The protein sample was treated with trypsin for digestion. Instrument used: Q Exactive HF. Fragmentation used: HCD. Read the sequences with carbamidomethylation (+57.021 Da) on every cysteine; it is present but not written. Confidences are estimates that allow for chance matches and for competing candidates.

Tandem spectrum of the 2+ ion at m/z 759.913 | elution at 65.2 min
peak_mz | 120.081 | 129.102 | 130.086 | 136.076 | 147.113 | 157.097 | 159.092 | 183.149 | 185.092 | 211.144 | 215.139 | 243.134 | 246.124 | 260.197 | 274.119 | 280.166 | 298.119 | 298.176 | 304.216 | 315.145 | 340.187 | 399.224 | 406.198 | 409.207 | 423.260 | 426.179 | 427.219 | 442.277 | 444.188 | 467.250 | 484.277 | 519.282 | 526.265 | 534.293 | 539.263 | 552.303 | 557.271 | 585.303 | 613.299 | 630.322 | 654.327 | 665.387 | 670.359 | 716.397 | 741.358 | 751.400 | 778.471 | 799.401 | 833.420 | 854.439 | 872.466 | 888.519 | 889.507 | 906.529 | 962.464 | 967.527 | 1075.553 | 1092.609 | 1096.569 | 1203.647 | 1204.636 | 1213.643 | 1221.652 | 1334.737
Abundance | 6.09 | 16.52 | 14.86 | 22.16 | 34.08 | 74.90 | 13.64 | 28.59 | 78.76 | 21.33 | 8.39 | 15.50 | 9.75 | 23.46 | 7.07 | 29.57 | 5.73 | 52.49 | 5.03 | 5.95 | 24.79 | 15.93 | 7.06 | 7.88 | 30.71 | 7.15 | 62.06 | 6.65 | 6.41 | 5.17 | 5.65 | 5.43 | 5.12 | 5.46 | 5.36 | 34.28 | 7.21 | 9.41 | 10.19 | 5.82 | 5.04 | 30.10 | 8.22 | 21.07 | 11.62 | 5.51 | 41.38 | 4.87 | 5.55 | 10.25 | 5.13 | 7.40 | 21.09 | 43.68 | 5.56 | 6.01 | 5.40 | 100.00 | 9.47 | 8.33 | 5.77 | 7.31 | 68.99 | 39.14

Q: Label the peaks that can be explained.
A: y1-H2O 129.102, y1-NH3 130.086, imm Y 136.076, y1 147.113, a2 157.097, imm W 159.092, int(PL-CO) 183.149, b2 185.092, int(PL) 211.144, int(LE-CO) 215.139, int(LE) 243.134, y2 260.197, b3-H2O 280.166, b3 298.176, int(WQ) 315.145, int(PLE) 340.187, a4 399.224, int(LEY) 406.198, b4-H2O 409.207, y3 423.260, int(EWQ-H2O) 426.179, b4 427.219, int(EWQ) 444.188, int(QLLE) 484.277, int(LLEY) 519.282, int(PLEW) 526.265, y4-H2O 534.293, y4 552.303, int(LEWQ) 557.271, a5 585.303, b5 613.299, int(PLEWQ) 654.327, y5 665.387, y11++ 716.397, b6 741.358, prec-NH3++ 751.400, y6 778.471, b7 854.439, y7-H2O 888.519, y7-NH3 889.507, y7 906.529, b8 967.527, y8 1092.609, b9 1096.569, y9-H2O 1203.647, y9-NH3 1204.636, y9 1221.652, y10 1334.737

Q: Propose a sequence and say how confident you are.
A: {"SPLEWQLLEYLK": 0.99}

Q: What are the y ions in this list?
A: y1, y2, y3, y4, y5, y6, y7, y8, y9, y10 and y11.

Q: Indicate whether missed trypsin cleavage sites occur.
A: Missed sites: 0.

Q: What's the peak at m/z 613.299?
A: That peak, m/z 613.299, is b5: the first 5 residues (SPLEW), charge 1+.